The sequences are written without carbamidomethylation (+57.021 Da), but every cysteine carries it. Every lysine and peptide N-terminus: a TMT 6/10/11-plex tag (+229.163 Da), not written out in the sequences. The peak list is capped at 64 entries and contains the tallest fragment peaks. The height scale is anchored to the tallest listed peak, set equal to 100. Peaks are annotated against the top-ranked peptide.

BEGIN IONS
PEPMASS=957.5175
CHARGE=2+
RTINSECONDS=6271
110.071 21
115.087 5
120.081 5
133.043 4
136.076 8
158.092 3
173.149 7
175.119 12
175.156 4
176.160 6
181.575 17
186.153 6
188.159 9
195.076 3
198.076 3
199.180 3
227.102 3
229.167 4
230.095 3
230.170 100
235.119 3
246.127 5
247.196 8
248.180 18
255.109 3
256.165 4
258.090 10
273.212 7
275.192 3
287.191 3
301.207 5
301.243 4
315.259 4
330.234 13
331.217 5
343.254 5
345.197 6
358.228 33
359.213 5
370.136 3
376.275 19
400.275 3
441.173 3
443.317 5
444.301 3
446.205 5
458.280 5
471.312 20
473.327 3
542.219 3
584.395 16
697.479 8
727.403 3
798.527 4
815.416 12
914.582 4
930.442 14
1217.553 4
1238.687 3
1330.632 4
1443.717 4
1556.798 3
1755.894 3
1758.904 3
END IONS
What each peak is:
y4 446.205
y7 +RVN 815.416
y8 +D 930.442
y11 +TAD 1217.553
y12 +L 1330.632
y13 +L 1443.717
y14 +L 1556.798
b1 +Q 358.228
b2 +L 471.312
b3 +L 584.395
b4 +L 697.479
b5 +T 798.527
b9-NH3 1238.687
a1 330.234
a2 443.317
C(cam) immonium 133.043
tag ion 230.170
Putative peptide: QLLLTADDRVNPCIG
How sure: confident, 99%
PTMs: only the fixed ones
Molecular formula: C79[13C]4H141N22[15N]O26S
Theoretical neutral mass: 1913.0243 Da
Error: -2.0 ppm
Cleavages seen: 8 of 14
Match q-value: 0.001
Measured neutral mass: 1913.020 Da

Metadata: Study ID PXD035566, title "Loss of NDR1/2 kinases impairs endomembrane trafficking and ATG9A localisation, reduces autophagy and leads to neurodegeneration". Sample organism: Mus musculus. Recorded for this sample: strain: C57BL/6J background; material: hippocampus; time: postnatal day 20; extract: total proteome (phospho-enrichment flow-through), high-pH reversed-phase fraction; tmt mix: 5 control and 5 Ndr1/2 double knockout hippocampi; fraction: high-pH fraction 4. The protein sample was treated with trypsin for digestion. How were the spectra acquired? On Orbitrap Eclipse, using HCD.